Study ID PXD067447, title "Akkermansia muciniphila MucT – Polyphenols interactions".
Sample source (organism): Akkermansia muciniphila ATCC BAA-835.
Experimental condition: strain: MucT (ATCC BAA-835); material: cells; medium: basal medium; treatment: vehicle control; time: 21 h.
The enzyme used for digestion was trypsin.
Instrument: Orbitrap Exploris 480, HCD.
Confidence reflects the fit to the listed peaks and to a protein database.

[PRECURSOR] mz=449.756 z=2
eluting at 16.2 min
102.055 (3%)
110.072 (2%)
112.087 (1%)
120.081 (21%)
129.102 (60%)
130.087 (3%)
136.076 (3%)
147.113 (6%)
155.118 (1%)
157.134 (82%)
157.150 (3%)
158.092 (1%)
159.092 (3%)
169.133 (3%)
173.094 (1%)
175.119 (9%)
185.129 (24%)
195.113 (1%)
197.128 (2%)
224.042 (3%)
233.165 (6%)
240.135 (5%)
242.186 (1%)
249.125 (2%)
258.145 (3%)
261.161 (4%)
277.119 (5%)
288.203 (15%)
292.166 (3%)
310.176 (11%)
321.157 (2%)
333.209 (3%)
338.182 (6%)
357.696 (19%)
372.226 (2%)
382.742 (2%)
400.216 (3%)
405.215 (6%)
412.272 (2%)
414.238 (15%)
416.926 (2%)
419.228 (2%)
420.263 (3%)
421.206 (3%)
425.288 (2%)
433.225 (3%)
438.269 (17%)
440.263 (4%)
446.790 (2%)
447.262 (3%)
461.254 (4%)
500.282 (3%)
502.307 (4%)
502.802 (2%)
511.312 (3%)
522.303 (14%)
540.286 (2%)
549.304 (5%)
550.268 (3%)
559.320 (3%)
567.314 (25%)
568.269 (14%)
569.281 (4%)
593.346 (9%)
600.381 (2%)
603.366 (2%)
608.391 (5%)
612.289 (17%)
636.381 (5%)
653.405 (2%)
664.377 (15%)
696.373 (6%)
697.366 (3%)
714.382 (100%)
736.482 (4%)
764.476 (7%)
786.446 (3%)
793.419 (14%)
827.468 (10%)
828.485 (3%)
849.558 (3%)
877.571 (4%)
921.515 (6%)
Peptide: ALFEKYK - 99%
Mods: none; Explained intensity: 65%; Cleavages seen: 6 of 6; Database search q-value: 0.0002; From protein: Glutamine synthetase catalytic region (Amuc_1258, B2URJ8); Protein's organism: Akkermansia muciniphila
Identified fragments:
147.11 → y1
310.18 → y2
438.27 → y3
567.31 → y4
714.38 → y5
357.70 → y5^2
827.47 → y6
414.24 → y6^2
185.13 → b2
129.10 → y1-18
130.09 → y1-17
292.17 → y2-18
420.26 → y3-18
549.30 → y4-18
696.37 → y5-18
157.13 → a2
233.17 → internal LF-28
240.14 → internal EK-18
249.13 → internal FE-28
258.15 → internal EK
261.16 → internal LF
277.12 → internal FE
405.22 → internal FEK
421.21 → internal EKY
102.06 → E immonium
120.08 → F immonium
136.08 → Y immonium
Likely also present: LKSRPVPVKEAAALYR, 4+, precursor 450.27. Ions: y1 175.12, b2 242.19, y2 338.18, y4 522.30, y5 593.35, y6 664.38, y7 793.42, y8 921.52